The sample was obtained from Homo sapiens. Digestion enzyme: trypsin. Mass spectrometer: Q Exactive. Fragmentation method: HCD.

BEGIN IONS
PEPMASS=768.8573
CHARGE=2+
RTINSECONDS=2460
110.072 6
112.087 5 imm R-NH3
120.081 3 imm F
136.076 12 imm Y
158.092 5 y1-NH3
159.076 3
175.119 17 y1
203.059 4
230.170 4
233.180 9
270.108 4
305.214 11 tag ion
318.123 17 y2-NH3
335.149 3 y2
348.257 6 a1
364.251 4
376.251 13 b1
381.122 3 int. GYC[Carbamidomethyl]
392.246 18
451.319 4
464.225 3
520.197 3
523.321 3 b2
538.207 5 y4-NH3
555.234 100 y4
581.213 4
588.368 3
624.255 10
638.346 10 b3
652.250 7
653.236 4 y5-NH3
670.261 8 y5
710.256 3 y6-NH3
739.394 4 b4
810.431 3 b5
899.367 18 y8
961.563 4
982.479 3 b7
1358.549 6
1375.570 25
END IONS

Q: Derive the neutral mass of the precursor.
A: Taking the proton mass 1.00728 off the m/z and then multiplying by 2 gives 1535.700 Da.

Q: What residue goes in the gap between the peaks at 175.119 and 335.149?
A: The gap is 160.030, which matches cysteine (C) with carbamidomethylation, residue mass 160.031.

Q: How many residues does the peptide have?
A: 11 residues.

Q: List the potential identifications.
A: [TMTpro]-AFDTAGN[Deamidated]GYC[Carbamidomethyl]R (99%)

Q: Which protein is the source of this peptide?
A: Fatty acid synthase (FASN, P49327), residues 214 to 224.

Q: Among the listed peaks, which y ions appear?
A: y1, y2, y4, y5 and y8.